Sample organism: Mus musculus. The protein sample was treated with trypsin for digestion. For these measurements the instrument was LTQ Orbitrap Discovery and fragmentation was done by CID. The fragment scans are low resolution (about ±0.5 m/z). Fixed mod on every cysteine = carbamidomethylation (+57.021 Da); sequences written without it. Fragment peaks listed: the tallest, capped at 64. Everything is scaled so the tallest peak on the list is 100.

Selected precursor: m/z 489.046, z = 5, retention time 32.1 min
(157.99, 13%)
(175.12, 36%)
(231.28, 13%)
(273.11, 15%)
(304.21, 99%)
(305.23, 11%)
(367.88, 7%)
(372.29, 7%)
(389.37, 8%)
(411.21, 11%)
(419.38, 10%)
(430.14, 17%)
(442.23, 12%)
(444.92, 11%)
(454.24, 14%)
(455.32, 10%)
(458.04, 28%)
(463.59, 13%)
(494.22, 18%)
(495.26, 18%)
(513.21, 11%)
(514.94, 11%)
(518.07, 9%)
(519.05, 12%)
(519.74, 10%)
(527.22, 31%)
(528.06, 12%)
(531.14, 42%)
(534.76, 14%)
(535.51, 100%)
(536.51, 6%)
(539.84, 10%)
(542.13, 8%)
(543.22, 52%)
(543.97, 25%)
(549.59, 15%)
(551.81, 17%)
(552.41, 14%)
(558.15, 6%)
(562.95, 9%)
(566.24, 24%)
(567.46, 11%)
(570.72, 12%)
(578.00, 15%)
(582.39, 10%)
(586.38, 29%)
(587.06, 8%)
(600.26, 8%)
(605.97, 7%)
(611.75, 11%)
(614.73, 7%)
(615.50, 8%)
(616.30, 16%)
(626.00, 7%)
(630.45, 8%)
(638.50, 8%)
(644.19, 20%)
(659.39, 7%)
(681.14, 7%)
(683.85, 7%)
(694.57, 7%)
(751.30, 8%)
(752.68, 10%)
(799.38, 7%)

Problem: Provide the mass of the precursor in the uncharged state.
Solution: In daltons, 2440.194, from (m/z − 1.00728) × 5.

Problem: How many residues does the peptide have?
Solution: 21 residues long.

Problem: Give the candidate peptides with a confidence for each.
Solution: {"VM[Oxidation]KHPTDLDASKITHGQFDER": 0.99}

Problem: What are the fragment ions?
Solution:
175.12 → y1
304.21 → y2
419.38 → y3
566.24 → y4
751.30 → y6
444.92 → y7++
659.39 → y11++
752.68 → y13++
539.84 → y14+++
644.19 → y17+++
527.22 → b9++
562.95 → b10++
494.22 → b4-H2O
495.26 → b4-NH3 or y8++

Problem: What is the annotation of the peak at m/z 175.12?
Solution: The signal at m/z 175.12 is annotated y1: the last residue (R), charge 1+.